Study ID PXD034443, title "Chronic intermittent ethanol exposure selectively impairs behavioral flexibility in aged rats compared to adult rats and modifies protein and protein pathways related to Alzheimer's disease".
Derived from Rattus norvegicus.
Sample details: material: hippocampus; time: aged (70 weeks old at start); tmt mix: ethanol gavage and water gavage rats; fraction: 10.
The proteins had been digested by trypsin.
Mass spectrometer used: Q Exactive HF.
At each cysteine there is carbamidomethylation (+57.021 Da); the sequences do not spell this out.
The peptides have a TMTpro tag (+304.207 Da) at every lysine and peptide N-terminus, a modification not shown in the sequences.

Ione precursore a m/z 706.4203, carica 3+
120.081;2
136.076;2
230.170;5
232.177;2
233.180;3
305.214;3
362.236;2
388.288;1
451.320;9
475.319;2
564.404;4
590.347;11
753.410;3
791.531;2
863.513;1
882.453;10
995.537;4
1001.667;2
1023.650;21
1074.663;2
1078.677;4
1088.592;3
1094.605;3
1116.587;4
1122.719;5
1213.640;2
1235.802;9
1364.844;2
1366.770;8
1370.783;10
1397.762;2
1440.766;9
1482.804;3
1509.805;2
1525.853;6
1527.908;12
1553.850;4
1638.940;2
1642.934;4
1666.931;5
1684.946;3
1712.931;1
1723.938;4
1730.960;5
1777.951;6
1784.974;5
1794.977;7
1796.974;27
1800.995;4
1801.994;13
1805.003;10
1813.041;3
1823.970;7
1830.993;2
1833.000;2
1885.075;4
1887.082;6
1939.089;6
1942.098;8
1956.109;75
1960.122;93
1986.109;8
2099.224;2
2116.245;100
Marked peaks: none made
Sequence: no confident match
Measured neutral mass: 2116.239 Da